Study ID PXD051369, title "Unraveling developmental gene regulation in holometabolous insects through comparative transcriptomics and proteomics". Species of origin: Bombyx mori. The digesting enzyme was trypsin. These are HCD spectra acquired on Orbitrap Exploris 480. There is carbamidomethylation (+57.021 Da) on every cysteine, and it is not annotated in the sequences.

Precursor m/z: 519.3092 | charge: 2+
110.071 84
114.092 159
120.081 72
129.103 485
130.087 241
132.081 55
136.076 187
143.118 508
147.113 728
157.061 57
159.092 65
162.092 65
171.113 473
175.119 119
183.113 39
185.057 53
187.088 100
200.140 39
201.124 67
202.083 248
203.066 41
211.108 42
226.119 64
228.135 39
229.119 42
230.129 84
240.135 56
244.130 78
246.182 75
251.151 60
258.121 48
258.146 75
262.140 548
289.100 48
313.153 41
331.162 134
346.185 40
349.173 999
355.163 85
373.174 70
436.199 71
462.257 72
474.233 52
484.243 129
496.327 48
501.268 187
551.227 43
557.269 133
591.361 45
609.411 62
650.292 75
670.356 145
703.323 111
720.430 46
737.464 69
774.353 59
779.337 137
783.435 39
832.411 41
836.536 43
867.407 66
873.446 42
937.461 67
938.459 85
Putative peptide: SNVQLHLVK (near certain)
Mods: none | Calculated monoisotopic mass: 1036.6029 Da | Error: +0.9 ppm | Explained intensity: 26% | Backbone bonds with an ion: 6 of 8 | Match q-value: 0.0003 | From protein: Arrestin C-terminal-like domain-containing protein (A0A8R1WJ52) | Species: Bombyx mori | Neutral mass: 1036.604 Da | Order taken from the database: S1-N2, H6-L7
Ion assignments: {"110.07": "immonium H", "129.10": "y1-H2O", "130.09": "y1-NH3", "147.11": "y1", "185.06": "b2-NH3", "202.08": "b2", "246.18": "y2", "496.33": "y4", "609.41": "y5", "737.46": "y6", "836.54": "y7"}